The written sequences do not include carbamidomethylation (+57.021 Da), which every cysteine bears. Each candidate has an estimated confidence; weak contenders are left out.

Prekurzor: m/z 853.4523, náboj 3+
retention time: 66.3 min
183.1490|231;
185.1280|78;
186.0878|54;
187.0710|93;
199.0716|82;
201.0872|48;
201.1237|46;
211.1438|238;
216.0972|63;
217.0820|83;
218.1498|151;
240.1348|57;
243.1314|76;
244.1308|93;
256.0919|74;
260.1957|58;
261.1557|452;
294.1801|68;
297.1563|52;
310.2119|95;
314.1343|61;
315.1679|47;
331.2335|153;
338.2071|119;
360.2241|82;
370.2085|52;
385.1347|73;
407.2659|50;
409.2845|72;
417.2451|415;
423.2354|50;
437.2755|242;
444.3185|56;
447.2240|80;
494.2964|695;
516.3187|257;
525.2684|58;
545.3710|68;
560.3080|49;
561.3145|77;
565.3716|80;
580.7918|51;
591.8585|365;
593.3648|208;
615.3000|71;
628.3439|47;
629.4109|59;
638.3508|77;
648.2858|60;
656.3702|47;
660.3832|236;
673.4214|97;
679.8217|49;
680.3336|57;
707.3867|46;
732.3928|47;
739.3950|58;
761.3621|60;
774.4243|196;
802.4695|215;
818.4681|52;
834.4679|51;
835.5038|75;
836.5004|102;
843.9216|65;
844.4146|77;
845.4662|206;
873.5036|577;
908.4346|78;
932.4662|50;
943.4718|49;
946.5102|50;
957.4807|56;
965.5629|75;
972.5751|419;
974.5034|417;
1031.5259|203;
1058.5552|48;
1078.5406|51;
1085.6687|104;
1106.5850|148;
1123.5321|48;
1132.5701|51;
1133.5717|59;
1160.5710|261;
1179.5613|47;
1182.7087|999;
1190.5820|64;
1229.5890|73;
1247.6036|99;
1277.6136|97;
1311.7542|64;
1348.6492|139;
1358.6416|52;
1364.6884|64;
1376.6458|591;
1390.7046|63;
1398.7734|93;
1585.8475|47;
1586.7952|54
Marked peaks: int. PL-28 (183.15) | int. IA (185.13) | int. NA (186.09) | int. EG (187.07) | int. ES-18 (199.07) | int. AE (201.09) | y2-17 (201.12) | int. PL (211.14) | int. ES (217.08) | y2 (218.15) | int. PLV (310.21) | int. SEP (314.13) | y3 (331.23) | b8^2 (423.24) | y4 (444.32) | y5 (545.37) | b5 (561.31) | b11^2 (580.79) | y11^2 (591.86) | b12-18^2 (615.30) | int. PLVAEQ (638.35) | y12^2 (656.37) | b6 (660.38) | y6 (673.42) | b13-18^2 (679.82) | b7 (774.42) | y7 (802.47) | b8 (845.47) | y8 (873.50) | b18^2 (943.47) | a9 (946.51) | b9-17 (957.48) | y9 (972.58) | b9 (974.50) | b10 (1031.53) | y10 (1085.67) | a11 (1132.57) | a11 13C (1133.57) | b11 (1160.57) | y11 (1182.71) | b12-18 (1229.59) | b12 (1247.60) | y12 (1311.75) | a13 (1348.65) | b13-18 (1358.64) | b13 (1376.65) | y13 (1398.77) | b15 (1586.80)
Possible identities: {"FRVSAVNAEGESEPLVAEQTIIAK": "secure, 99%"}
Theoretical neutral mass: 2557.3388 Da | Share of listed intensity explained: 59% | Backbone bonds with an ion: 18 of 23 | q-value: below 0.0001

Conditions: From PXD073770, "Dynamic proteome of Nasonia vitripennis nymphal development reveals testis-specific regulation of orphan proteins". The sample under study is from Nasonia vitripennis. Protein cleavage by trypsin. MS used: Q Exactive HF.